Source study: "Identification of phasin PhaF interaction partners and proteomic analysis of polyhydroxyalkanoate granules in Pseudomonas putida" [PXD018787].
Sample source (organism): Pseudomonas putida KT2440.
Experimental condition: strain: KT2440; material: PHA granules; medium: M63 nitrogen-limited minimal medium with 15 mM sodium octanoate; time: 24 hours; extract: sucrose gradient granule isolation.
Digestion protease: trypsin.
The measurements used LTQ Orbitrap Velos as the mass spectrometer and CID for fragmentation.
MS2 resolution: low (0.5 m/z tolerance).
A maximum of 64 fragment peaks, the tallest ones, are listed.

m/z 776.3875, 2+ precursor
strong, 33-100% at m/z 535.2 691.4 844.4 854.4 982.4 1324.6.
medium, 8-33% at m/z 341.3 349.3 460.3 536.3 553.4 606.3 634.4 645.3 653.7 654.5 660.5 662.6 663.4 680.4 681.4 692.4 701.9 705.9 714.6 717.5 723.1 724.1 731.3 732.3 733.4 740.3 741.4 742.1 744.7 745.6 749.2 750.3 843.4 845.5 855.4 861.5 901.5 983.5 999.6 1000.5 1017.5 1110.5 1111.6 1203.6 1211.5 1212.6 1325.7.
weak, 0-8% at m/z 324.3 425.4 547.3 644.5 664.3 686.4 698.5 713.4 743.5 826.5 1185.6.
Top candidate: QVLTQQYGVE(cam)SSR
Probability: 90%
PTMs: carbamidomethylation on E10 | Elemental formula: C65H106N20O24 | Monoisotopic mass: 1550.7689 Da | Taxon: Pseudomonas putida | Order not shown by the fragments: Q1-V2, S11-R13
Fragment ions: 349.3 [y3], 535.2 [y4], 634.4 [y5], 691.4 [y6], 854.4 [y7], 982.4 [y8], 1110.5 [y9], 1211.5 [y10], 606.3 [y10(2+)], 1324.6 [y11], 341.3 [b3], 698.5 [b6], 861.5 [b7], 1017.5 [b9], 1203.6 [b10], 324.3 [b3-17], 425.4 [b4-17], 680.4 [b6-18], 681.4 [b6-17], 843.4 [b7-18], 844.4 [b7-17], 901.5 [b8-17], 999.6 [b9-18], 1000.5 [b9-17], 1185.6 [b10-18], 536.3 [y4 M+1], 692.4 [y6 M+1], 845.5 [b7-17 M+1], 855.4 [y7 M+1], 983.5 [y8 M+1], 1111.6 [y9 M+1], 1212.6 [y10 M+1], 1325.7 [y11 M+1]